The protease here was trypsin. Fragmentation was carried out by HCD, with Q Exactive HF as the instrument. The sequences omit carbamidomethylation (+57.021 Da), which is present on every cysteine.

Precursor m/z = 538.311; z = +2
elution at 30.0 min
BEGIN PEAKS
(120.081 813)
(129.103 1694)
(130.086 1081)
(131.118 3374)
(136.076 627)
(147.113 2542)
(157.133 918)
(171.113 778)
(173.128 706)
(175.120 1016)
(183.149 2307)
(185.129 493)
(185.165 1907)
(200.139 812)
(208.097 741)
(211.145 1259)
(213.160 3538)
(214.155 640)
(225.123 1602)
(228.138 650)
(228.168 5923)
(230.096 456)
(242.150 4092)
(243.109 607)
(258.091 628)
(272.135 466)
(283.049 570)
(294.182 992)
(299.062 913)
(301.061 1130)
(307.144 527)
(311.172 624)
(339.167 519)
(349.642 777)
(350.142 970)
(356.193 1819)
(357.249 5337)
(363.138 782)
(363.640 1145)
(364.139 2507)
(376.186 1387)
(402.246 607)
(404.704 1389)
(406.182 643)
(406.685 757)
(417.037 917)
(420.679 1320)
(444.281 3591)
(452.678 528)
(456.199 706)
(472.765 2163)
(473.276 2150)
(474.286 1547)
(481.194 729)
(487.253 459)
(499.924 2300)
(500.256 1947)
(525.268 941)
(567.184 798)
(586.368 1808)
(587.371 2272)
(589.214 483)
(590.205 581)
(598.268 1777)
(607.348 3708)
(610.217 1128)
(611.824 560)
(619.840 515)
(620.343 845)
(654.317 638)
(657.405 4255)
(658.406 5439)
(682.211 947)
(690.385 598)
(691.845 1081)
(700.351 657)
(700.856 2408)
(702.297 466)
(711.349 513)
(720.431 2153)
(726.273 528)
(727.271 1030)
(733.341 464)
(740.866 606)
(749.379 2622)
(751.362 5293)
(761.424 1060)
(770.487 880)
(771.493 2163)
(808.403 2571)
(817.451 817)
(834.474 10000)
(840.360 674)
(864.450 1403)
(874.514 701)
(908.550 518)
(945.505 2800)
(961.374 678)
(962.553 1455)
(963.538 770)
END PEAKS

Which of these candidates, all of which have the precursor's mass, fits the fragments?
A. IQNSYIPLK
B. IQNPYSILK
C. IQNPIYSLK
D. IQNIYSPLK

Candidate D, IQNIYSPLK. b and y ions matched to peaks: 6 for A, 5 for B, 5 for C and 8 for D.

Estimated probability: 99%
Ion assignments:
147.113 y(1)
357.249 y(3)
444.281 y(4)
607.348 y(5)
720.431 y(6)
834.474 y(7)
242.150 b(2)
356.193 b(3)
129.103 y(1)-H2O
130.086 y(1)-NH3
817.451 y(7)-NH3
945.505 y(8)-NH3
472.765 y(8)-H2O²⁺
225.123 b(2)-NH3
339.167 b(3)-NH3
214.155 a(2)
136.076 imm. Y